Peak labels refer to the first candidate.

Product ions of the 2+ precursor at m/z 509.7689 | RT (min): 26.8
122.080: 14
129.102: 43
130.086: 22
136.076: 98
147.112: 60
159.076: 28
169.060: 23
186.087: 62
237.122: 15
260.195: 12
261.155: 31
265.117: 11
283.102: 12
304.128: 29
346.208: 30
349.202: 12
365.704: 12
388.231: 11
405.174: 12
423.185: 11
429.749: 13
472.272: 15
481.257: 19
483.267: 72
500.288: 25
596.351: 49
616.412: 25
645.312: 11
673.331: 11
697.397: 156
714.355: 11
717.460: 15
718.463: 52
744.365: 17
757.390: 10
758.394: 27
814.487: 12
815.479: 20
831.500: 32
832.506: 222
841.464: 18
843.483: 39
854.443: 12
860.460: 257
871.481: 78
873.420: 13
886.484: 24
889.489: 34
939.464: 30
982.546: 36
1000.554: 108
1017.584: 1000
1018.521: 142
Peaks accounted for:
- y1+, 147.112
- y3+, 346.208
- y4+, 483.267
- y5+, 596.351
- y6+, 697.397
- y6++, 349.202
- y7+, 860.460
- y8++, 481.257
- b2+, 159.076
- b4+, 423.185
- b6+, 673.331
- b7+, 744.365
- y1-H2O+, 129.102
- y1-NH3+, 130.086
- b3-H2O+, 304.128
- b4-H2O+, 405.174
- imm. Y, 136.076
Peptide: GTYTIHAQK (confidence 0.99)
Modifications: none
Elemental formula: C45H71N13O14
Precursor mass error: -1.1 ppm
Explained intensity: 29%
Backbone bonds with an ion: 8 of 8
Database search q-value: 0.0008
Residues whose order the peaks leave open: none

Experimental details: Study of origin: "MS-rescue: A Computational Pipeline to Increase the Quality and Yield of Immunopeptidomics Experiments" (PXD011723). Species: Homo sapiens. Immunopeptidomics of the Jurkat T-cell leukemia line, in which HLA class I peptides were isolated after cell lysis with different detergents at concentrations above or below their critical micelle concentration. The data serve to test a computational pipeline that refines peptide-spectrum assignment using the HLA allele binding specificities of the cell line. Experimental condition: strain: Jurkat; material: cells; health: T-cell acute lymphoblastic leukemia; treatment: lysis with sodium deoxycholate; dose: 0.25% (w/v); extract: HLA class I immunoprecipitation (W6/32); fraction: pooled odd fractions. Note that the peptides were measured with no protease digestion. For these measurements the instrument was Orbitrap Fusion Lumos.